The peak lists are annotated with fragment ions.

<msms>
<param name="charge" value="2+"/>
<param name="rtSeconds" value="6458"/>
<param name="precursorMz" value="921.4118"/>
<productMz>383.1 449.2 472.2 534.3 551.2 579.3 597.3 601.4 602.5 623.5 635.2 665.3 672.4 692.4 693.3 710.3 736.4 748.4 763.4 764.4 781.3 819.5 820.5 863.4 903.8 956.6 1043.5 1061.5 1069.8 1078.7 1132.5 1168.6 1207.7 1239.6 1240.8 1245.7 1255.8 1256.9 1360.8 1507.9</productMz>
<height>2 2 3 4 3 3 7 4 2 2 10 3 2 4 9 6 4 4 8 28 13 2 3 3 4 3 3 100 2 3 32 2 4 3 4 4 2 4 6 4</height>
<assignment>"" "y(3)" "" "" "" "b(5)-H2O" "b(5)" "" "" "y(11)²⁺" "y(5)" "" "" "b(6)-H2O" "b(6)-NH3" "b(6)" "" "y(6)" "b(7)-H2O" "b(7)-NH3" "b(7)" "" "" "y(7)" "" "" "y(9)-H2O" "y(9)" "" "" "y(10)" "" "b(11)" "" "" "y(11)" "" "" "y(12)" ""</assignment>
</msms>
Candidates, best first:
1. (cam)-GGYFDLAPTDLGENC(cam)R (tentative, 45%)

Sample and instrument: Species: Bacillus subtilis subsp. subtilis str. 168. Sample details: strain: 168 trp+; material: cells; extract: trypsin digest; method: LTQ Orbitrap Elite, CID. Digestion: trypsin. Ions fragmented via CID. MS2 resolution: low (0.5 m/z tolerance).